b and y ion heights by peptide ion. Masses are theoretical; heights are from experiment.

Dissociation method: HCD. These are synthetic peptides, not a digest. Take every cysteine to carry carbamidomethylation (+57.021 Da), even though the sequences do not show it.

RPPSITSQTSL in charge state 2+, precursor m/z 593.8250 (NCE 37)
[
> 132.10(44) "y1"
> 219.13(90) "y2"
> 254.16(11) "b2"
> 320.18(10) "y3"
> 326.69(21) "b6(2+)"
> 370.21(4) "b7(2+)"
> 434.24(8) "b8(2+)"
> 438.25(21) "b4"
> 484.76(13) "b9(2+)"
> 551.33(65) "b5"
> 652.38(82) "b6"
> 739.41(72) "b7"
> 867.47(100) "b8"
> 933.49(4) "y9"
> 968.52(36) "b9"
> 1055.55(12) "b10"
]

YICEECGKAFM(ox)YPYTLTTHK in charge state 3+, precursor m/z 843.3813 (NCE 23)
[
> 147.11(5) "y1"
> 277.15(22) "b2"
> 437.19(15) "b3"
> 480.76(14) "y8(2+)"
> 562.29(8) "y9(2+)"
> 566.23(9) "b4"
> 635.81(7) "y10(2+)"
> 695.27(7) "b5"
> 703.28(11) "b11(2+)"
> 709.34(8) "y11(2+)"
> 784.81(14) "b12(2+)"
> 837.42(29) "y14(2+)"
> 917.44(20) "y15(2+)"
> 960.51(31) "y8"
> 981.96(14) "y16(2+)"
> 1046.48(22) "y17(2+)"
> 1126.49(100) "y18(2+)"
> 1183.04(6) "y19(2+)"
> 1270.61(7) "y10"
]

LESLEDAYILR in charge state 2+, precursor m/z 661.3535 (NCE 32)
[
> 175.12(14) "y1"
> 243.13(70) "b2"
> 288.20(11) "y2"
> 330.17(30) "b3"
> 401.29(12) "y3"
> 440.23(1) "y7(2+)"
> 443.25(2) "b4"
> 496.77(1) "y8(2+)"
> 540.29(1) "y9(2+)"
> 564.35(18) "y4"
> 572.29(1) "b5"
> 604.81(1) "y10(2+)"
> 635.39(42) "y5"
> 687.32(1) "b6"
> 750.41(48) "y6"
> 758.36(1) "b7"
> 879.46(66) "y7"
> 921.42(1) "b8"
> 992.54(22) "y8"
> 1079.57(100) "y9"
> 1208.62(12) "y10"
]

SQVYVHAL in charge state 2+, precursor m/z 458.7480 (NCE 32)
[
> 132.10(8) "y1"
> 203.14(6) "y2"
> 216.10(100) "b2"
> 301.67(4) "y5(2+)"
> 315.17(7) "b3"
> 340.20(88) "y3"
> 357.68(1) "b6(2+)"
> 439.27(19) "y4"
> 478.23(2) "b4"
> 602.33(24) "y5"
> 701.40(26) "y6"
]

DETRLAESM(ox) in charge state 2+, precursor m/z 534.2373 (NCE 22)
[
> 166.05(56) "y1"
> 245.08(20) "b2"
> 253.09(95) "y2"
> 343.68(1) "b6(2+)"
> 382.13(20) "y3"
> 408.20(1) "b7(2+)"
> 412.20(2) "y7(2+)"
> 451.71(4) "b8(2+)"
> 453.16(10) "y4"
> 476.72(1) "y8(2+)"
> 502.23(17) "b4"
> 566.25(7) "y5"
> 615.31(16) "b5"
> 686.35(54) "b6"
> 722.35(7) "y6"
> 815.39(100) "b7"
> 823.40(27) "y7"
> 902.42(44) "b8"
]